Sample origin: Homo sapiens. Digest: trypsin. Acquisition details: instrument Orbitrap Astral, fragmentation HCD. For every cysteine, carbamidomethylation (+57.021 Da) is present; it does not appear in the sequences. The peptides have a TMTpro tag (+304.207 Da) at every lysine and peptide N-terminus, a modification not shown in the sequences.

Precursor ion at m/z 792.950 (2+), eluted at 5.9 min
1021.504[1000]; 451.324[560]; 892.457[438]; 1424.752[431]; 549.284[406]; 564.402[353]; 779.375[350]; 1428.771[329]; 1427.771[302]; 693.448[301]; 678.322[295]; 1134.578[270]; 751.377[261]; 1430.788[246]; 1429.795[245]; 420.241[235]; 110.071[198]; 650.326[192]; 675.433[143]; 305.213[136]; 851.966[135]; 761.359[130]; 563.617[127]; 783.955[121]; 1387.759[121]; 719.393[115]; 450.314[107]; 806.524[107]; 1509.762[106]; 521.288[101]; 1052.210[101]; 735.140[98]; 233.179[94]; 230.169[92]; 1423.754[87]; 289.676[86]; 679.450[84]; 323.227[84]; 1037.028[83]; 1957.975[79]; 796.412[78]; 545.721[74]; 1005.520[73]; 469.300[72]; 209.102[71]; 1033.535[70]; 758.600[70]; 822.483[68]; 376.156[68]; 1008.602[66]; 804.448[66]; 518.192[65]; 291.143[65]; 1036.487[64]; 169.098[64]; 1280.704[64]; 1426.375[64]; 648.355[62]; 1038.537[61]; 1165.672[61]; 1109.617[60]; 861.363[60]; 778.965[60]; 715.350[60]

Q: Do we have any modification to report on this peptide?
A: Modifications to report: none.

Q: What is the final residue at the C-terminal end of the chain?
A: Lysine (K)

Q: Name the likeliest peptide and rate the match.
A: DEETLELK
Reliability: 99%

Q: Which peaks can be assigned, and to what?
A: 305.213 is intact tag; 420.241 is b1; 451.324 is y1; 521.288 is a2; 549.284 is b2; 564.402 is y2; 650.326 is a3; 675.433 is y3-H2O; 678.322 is b3; 693.448 is y3; 751.377 is a4; 761.359 is b4-H2O; 779.375 is b4; 783.955 is p-H2O^2+; 806.524 is y4; 892.457 is b5; 1021.504 is b6; 1134.578 is b7; 1165.672 is y7

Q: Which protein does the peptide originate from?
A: Kinesin-like protein KIF3B (KIF3B, O15066), residues 517 to 524.

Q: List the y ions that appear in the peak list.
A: y1, y2, y3, y4 and y7.

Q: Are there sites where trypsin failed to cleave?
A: Zero missed sites.